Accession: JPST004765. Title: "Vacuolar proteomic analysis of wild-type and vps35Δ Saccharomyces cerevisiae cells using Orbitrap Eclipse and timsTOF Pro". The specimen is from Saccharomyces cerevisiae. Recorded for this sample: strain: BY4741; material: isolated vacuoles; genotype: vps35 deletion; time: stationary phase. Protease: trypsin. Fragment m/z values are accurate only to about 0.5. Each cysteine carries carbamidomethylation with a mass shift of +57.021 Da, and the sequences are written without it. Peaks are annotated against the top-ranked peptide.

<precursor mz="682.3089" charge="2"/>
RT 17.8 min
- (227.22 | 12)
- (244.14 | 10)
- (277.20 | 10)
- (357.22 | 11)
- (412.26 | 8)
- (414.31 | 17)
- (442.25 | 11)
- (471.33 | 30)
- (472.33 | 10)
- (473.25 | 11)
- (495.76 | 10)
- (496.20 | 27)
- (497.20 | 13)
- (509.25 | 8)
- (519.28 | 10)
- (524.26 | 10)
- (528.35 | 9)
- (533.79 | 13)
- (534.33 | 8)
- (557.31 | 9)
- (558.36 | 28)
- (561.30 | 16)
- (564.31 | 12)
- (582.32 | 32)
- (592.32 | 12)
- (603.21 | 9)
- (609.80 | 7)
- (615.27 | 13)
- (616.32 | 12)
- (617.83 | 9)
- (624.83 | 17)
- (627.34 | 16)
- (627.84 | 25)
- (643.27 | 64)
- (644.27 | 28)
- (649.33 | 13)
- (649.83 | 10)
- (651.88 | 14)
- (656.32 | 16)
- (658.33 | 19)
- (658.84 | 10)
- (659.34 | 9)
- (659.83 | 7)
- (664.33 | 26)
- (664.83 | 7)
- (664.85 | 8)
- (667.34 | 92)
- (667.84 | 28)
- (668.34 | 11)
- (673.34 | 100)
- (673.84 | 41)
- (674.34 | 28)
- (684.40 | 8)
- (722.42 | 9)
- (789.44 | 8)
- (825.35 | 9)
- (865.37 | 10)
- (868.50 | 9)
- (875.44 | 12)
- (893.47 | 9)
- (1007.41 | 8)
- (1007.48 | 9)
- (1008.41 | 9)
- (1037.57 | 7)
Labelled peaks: 244.14: b2 | 357.22: b3 or y3 | 414.31: y4 | 471.33: y5 | 472.33: y5 iso1 | 496.20: b4 | 558.36: y6 | 615.27: a5 | 624.83: y11 2+ | 643.27: b5 | 644.27: b5 iso1 | 673.34: p-H2O 2+ | 789.44: b6-NH3 | 865.37: a7 | 868.50: y8 | 875.44: b7-H2O | 893.47: b7 | 1007.48: y9
Candidate peptides:
* DQLDFYSGGPLK with an aluminium ion in place of three protons (+23.958 Da) (unlocalised) (probable)
From protein: Vacuolar protein 8 (VAC8, P39968)
Location: 39-50
Protein's organism: Saccharomyces cerevisiae
Observed mass: 1362.603 Da